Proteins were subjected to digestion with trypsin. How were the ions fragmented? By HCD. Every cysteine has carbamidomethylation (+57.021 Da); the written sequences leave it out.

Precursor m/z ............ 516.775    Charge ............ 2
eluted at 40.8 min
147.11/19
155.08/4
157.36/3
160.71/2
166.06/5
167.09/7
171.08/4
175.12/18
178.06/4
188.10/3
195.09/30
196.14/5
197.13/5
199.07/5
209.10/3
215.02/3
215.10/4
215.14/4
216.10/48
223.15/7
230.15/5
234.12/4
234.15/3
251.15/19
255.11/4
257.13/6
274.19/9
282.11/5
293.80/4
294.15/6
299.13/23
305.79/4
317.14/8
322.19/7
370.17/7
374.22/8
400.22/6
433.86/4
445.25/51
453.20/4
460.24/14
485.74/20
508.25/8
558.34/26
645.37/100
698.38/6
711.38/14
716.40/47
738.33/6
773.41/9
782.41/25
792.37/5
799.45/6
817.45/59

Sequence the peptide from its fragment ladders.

Given a precursor m/z of 516.775 and a charge of 2+, the neutral mass equals 1031.535 Da.

y ladder from the C-terminus, baseline water + proton = 19.018:
y1 175.12: +156.10 = R
y3 374.22: +199.10 = a mass that would fit A + Q
y4 445.25: +71.03 = A
y5 558.34: +113.09 = L/I
y6 645.37: +87.03 = S
y7 716.40: +71.03 = A
y8 817.45: +101.05 = T
Whole peptide (MH+) minus the last y ion: 215.09 = a mass that would fit N + T, or Q + S

b ions, from the N-terminus, starting at a proton (1.007):
b2 216.10: +215.09 = a mass that would fit N + T, or Q + S
b3 317.14: +101.04 = T

Together the steps give [215.09 Da]TASLA[199.10 Da]R, with each open stretch written as its mass. Read L as L or I.

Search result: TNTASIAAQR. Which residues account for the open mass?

Gap 215.09 -> TN (215.091)
Gap 199.10 -> AQ (199.096)
Total: 1031.536 Da calculated, 1031.535 Da from the precursor.

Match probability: 99%
Fragment annotation:
175.12 y1
188.10 a2
199.07 b2-17
216.10 b2
299.13 b3-18
317.14 b3
370.17 b4-18
374.22 y3
400.22 y8-18^2
445.25 y4
558.34 y5
645.37 y6
716.40 y7
799.45 y8-18
817.45 y8